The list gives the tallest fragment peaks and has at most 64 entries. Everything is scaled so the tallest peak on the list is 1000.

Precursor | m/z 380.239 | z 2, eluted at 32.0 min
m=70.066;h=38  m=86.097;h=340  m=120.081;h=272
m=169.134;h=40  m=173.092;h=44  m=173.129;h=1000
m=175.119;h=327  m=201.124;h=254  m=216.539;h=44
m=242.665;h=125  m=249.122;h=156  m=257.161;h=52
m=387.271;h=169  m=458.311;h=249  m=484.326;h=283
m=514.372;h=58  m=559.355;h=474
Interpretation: SLTALVR
Estimated confidence: high
Also possible: none
Elemental formula: C33H62N10O10 | Monoisotopic mass: 758.4650 Da | Explained intensity: 74% | Bond coverage: 4 of 6 | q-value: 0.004
Ions assigned:
m=70.066;h=38[n/a]  m=86.097;h=340[imm L/I]  m=120.081;h=272[n/a]
m=169.134;h=40[n/a]  m=173.092;h=44[internal-TA]  m=173.129;h=1000[a2]
m=175.119;h=327[y1]  m=201.124;h=254[b2]  m=216.539;h=44[n/a]
m=242.665;h=125[n/a]  m=249.122;h=156[n/a]  m=257.161;h=52[y2-NH3]
m=387.271;h=169[y3]  m=458.311;h=249[y4]  m=484.326;h=283[n/a]
m=514.372;h=58[n/a]  m=559.355;h=474[y5]

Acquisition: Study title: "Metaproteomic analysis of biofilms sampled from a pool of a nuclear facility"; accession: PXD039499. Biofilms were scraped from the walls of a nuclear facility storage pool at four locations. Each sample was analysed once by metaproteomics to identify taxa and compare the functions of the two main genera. The sample: organism: biofilm bacterial community (Sphingomonas, Caulobacter, Acidovorax); material: biofilm scraped from pool wall; setting: storage pool for radioactive materials in a nuclear facility. Protease: trypsin. The data come from Q Exactive HF.